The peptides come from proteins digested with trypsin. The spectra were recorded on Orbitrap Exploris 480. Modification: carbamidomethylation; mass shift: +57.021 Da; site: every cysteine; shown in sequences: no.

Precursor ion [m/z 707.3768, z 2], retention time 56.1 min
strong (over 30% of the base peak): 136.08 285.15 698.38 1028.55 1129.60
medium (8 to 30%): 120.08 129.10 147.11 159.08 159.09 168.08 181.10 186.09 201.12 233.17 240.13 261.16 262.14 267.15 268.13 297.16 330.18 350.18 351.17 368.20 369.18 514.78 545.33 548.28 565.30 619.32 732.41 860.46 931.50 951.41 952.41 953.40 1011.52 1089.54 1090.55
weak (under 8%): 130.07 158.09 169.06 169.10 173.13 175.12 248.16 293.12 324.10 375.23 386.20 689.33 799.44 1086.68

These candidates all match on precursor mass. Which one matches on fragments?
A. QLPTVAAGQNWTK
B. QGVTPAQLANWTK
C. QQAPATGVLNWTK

QGVTPAQLANWTK, candidate B.

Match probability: 0.99
Assignments: y1 (147.11), y2 (248.16), y4 (548.28), y5 (619.32), y6 (732.41), y7 (860.46), y8 (931.50), y9 (1028.55), y9++ (514.78), y10 (1129.60), y10++ (565.30), b2 (186.09), b3 (285.15), b4 (386.20), y1-H2O (129.10), y9-NH3 (1011.52), b2-H2O (168.08), b2-NH3 (169.06), b3-H2O (267.15), b3-NH3 (268.13), b4-H2O (368.20), b4-NH3 (369.18), a2 (158.09), precursor-H2O++ (698.38), int PA (169.10), int VT-CO (173.13), int VT (201.12), int PAQ (297.16), imm. W (159.09)